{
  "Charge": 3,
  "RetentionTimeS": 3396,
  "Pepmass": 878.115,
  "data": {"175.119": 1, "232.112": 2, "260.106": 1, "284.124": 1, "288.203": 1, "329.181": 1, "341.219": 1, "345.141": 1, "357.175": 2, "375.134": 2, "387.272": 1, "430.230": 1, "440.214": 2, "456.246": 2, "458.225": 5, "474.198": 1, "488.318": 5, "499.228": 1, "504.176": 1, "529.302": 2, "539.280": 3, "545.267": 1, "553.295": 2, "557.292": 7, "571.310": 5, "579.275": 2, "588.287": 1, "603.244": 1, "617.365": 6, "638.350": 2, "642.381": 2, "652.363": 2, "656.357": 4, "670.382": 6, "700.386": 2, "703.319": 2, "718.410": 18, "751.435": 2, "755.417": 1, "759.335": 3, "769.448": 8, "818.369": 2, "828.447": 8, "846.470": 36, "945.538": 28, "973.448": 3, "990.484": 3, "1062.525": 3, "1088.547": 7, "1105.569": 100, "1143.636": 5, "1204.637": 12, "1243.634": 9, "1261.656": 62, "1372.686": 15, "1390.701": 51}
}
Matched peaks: 175.12: y1 | 288.20: y2 | 387.27: y3 | 488.32: y4 | 617.37: y5 | 718.41: y6 | 846.47: y7 | 945.54: y8 | 1105.57: y9 | 1204.64: y10 | 1261.66: y11 | 1390.70: y12 | 458.23: b5 | 571.31: b6 | 670.38: b7 | 769.45: b8 | 1088.55: y9-NH3 | 1372.69: y12-H2O | 440.21: b5-H2O | 652.36: b7-H2O | 751.44: b8-H2O | 430.23: a5 | 642.38: a7 | 232.11: internal C(cam)V-CO | 260.11: internal C(cam)V | 329.18: internal VQT | 341.22: internal GALV | 345.14: internal TDGA | 357.18: internal DGAL | 375.13: internal VDC(cam) | 504.18: internal DC(cam)VE
Peptide: ITDGALVVVDC(cam)VEGVC(cam)VQTETVLR (0.99)
Elemental formula: C111H190N30O39S2; Bond coverage: 16 of 23; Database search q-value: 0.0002; From protein: Elongation factor Tu, chloroplastic (PPAR00522_LOCUS3207, A0A6U0UDS7); Stretches of unproven order: I1-A5, V9-V12

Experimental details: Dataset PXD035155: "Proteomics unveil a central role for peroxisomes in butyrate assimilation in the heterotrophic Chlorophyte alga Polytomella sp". Organism of origin: Polytomella sp. SAG 198.80. Conditions of this sample: strain: SAG 198.80; material: cells; medium: HBP medium with butyrate (1 gC/L); time: exponential growth phase. The digest was prepared with trypsin. Analysis was carried out on Q Exactive HF.